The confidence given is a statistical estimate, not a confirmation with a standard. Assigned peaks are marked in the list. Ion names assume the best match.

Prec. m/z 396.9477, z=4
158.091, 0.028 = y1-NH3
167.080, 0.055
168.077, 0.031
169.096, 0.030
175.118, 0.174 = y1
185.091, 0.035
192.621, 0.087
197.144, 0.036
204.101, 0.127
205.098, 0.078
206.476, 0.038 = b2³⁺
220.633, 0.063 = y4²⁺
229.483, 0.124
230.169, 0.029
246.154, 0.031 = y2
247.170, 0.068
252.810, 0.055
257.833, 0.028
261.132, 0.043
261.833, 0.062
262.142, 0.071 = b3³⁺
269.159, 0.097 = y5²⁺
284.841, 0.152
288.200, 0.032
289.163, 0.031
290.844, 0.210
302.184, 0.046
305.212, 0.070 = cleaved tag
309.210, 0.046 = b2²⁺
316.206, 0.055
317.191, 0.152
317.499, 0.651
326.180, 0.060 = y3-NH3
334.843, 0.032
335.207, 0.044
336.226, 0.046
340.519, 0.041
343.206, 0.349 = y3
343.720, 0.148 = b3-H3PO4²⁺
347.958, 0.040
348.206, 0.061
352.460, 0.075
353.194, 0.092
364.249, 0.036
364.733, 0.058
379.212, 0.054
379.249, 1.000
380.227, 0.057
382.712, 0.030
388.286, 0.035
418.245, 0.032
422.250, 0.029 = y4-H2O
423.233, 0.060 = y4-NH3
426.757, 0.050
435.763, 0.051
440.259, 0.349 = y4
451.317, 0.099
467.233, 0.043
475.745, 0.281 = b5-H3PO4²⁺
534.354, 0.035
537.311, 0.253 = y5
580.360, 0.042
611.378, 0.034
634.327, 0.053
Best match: [TMTpro]-RRS[Phospho]PS[Phospho]PPPAR
Assignment confidence: secure
Lower-ranked matches: none
Modified residues: a TMTpro tag on the N-terminus, phosphorylation on S3 and phosphorylation on S5
Elemental formula: C55[13C]7H108N20[15N]2O22P2
Precursor error: -2.7 ppm
Share of listed intensity explained: 33%
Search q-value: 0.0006

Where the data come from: Recorded for this sample: fraction: 1. The protease used was trypsin. Fragmentation type: HCD.